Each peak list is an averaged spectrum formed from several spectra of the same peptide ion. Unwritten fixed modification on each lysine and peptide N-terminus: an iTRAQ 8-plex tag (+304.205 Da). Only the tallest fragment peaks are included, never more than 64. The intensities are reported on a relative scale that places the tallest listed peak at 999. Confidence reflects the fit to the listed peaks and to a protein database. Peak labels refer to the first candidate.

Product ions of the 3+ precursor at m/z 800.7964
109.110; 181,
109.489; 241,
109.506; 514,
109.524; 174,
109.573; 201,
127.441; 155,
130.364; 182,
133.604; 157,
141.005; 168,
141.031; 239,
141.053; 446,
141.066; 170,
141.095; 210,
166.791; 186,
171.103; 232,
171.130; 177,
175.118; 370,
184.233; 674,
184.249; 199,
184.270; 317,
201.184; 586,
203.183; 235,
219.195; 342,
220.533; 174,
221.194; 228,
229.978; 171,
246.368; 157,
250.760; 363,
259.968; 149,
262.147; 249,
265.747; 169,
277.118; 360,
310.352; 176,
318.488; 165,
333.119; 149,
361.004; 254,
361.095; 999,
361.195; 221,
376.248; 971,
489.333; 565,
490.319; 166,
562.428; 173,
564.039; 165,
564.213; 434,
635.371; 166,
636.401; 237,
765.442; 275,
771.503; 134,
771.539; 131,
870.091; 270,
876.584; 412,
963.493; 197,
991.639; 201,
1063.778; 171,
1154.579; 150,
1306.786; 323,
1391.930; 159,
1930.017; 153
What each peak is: y1 +R (175.118), y5 (876.584), y9 (1306.786), b1 +A (376.248), b2 +L (489.333), b3 +F (636.401), b4 +E (765.442)
Assignment: ALFEESIPAFDVLGKR (99%)
PTMs: only the fixed ones
Formula: C97[13C]14H178N26[15N]2O30
Matched intensity: 20%
Backbone bonds with an ion: 7 of 15
Protein match: Glyoxylate/succinic semialdehyde reductase 1 (GLYR1, Q9LSV0)
Location: 141-156
Species: Arabidopsis thaliana
Residues whose order the peaks leave open: E5-I7, P8-D11, V12-K15

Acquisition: The sample was obtained from Arabidopsis thaliana. Peptide fragmentation: HCD.